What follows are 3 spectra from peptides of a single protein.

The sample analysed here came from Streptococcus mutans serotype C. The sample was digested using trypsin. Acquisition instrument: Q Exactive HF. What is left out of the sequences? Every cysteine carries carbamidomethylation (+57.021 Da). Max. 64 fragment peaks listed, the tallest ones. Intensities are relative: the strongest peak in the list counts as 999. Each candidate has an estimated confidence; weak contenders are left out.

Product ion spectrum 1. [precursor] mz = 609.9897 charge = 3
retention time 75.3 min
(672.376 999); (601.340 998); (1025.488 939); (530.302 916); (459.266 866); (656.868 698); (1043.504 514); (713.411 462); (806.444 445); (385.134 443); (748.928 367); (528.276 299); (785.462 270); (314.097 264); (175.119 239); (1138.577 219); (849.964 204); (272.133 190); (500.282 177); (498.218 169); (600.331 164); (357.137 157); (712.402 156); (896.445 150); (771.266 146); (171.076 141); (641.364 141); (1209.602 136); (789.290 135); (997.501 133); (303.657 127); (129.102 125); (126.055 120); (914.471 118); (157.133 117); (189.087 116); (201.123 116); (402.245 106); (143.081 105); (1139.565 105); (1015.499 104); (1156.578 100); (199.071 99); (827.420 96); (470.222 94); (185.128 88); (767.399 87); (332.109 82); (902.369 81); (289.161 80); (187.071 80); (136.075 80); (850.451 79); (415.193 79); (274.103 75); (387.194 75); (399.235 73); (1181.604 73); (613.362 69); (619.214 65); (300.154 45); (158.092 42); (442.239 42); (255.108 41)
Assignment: ESDAILREEIAAAGLNR
Posterior probability: 0.99
Fragment annotation: 143.081 int(AA); 157.133 int(AI-CO); 158.092 y1-NH3+; 175.119 y1+; 185.128 int(AI); 187.071 int(DA); 189.087 a2+; 199.071 b2-H2O+; 272.133 y2-NH3+; 274.103 int(SDA); 289.161 y2+; 300.154 int(DAI); 314.097 b3-H2O+; 332.109 b3+; 385.134 b4-H2O+; 399.235 int(LRE); 402.245 y3+; 415.193 int(REE); 442.239 y4-NH3+; 459.266 y4+; 498.218 b5-H2O+; 528.276 int(LREE); 530.302 y5+; 600.331 y11++; 601.340 y6+; 656.868 y12++; 672.376 y7+; 713.411 y13++; 748.928 y14++; 767.399 b7-H2O+; 785.462 y8+; 806.444 y15++; 827.420 b16++; 849.964 y16++; 896.445 b8-H2O+; 1015.499 a9+; 1025.488 b9-H2O+; 1043.504 b9+; 1138.577 b10-H2O+; 1139.565 b10-NH3+; 1156.578 b10+; 1209.602 b11-H2O+

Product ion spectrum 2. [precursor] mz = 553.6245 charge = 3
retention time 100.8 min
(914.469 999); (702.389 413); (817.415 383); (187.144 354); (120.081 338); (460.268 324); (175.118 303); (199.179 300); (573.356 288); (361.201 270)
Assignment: TLGTALGMPDEIVWR
Posterior probability: 0.99
Fragment annotation: 175.118 y1+; 187.144 a2+; 361.201 y2+; 460.268 y3+; 573.356 y4+; 702.389 y5+; 817.415 y6+; 914.469 y7+

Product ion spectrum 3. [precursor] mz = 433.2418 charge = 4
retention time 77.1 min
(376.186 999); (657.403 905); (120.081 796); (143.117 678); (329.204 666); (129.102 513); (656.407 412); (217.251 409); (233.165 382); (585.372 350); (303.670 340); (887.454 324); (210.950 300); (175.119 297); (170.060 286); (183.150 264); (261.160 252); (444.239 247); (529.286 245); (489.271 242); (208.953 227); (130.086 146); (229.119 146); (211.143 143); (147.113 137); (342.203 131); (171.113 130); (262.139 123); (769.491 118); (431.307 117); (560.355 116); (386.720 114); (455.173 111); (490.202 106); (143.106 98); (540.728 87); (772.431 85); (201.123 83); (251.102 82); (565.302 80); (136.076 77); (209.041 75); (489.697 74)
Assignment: FLDLLAGIDDPEKKR
Posterior probability: 0.99
Fragment annotation: 120.081 immonium F; 143.117 int(GI-CO); 171.113 int(GI); 175.119 y1+; 201.123 int(LD-CO); 229.119 int(LD); 233.165 a2+; 261.160 b2+; 329.204 y5++; 342.203 int(LDL); 376.186 b3+; 386.720 y6++; 431.307 y3+; 444.239 y7++; 489.271 b4+; 529.286 y9++; 560.355 y4+; 657.403 y5+; 772.431 y6+; 887.454 y7+

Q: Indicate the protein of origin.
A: GMP synthase [glutamine-hydrolyzing] (guaA, Q8DU81).

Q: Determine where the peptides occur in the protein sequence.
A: FLDLLAGIDDPEKKR (289-303), TLGTALGMPDEIVWR (378-392), ESDAILREEIAAAGLNR (418-434).

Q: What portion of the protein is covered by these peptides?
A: Coverage 9% (47/517 residues).